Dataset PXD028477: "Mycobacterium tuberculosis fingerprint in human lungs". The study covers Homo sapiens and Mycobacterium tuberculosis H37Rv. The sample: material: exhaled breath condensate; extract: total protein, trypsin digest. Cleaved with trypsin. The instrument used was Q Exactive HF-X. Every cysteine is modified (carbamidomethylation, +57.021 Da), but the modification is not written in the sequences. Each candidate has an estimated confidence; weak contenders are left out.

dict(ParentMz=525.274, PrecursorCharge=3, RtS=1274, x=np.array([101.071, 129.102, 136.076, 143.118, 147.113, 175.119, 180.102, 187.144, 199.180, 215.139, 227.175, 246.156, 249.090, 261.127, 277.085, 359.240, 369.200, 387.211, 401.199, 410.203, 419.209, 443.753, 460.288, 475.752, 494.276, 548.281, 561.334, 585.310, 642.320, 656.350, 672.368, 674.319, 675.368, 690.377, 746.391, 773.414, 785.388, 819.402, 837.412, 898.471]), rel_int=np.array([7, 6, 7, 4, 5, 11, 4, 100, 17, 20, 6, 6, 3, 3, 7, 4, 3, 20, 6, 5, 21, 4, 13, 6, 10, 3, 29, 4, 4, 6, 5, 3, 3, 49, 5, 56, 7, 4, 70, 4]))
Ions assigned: 175.119 [y1+] | 199.180 [a2+] | 227.175 [b2+] | 585.310 [y5+] | 642.320 [y13-CH4SO++] | 656.350 [y6+] | 674.319 [y13++] | 785.388 [y7+] | 898.471 [y8+]
Leading candidate: ILSTGGM[Oxidation]LEAAHTTR
Conf.: 0.90
Modifications: oxidation on M7
Formula: C65H112N20O23S
Calculated mass: 1572.7930 Da
Cleavages seen: 6 of 14
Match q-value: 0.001
Source protein: Quinolinate synthase (nadA, P9WJK1)
Position in protein: 252-266
Taxon: Mycobacterium tuberculosis
Measured neutral mass: 1572.800 Da
Order not fixed by the main ion series: S3-M7, A11-T14